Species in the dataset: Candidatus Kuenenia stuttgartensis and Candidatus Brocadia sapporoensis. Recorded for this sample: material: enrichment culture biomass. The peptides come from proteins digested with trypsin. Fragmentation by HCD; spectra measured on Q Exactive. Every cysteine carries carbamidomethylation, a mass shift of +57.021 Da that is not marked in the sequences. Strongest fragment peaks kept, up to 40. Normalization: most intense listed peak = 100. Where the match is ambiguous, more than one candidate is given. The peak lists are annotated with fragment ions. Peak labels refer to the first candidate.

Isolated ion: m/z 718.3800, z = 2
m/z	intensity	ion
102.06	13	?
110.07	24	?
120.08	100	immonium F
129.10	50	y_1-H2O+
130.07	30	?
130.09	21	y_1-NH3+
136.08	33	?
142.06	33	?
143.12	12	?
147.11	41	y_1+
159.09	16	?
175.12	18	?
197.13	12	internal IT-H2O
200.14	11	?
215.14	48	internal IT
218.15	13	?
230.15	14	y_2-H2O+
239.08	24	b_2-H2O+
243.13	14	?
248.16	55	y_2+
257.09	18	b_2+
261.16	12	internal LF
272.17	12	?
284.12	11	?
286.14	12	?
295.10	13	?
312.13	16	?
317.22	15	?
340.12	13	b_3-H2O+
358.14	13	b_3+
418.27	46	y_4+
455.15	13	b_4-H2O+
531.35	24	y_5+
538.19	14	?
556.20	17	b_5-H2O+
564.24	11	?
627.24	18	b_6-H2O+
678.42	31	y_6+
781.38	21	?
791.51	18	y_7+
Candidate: [Formyl]-NNTDTALFLGITK (strong)
Chemical formula: C63H102N16O22; Calculated monoisotopic mass: 1434.7355 Da; Precursor error: +7.0 ppm; Intensity explained: 63%; Bond coverage: 8 of 12; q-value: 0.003; Protein: Nitrite oxidoreductase subunit A (narG, Q1PZD8); Species: Kuenenia stuttgartiensis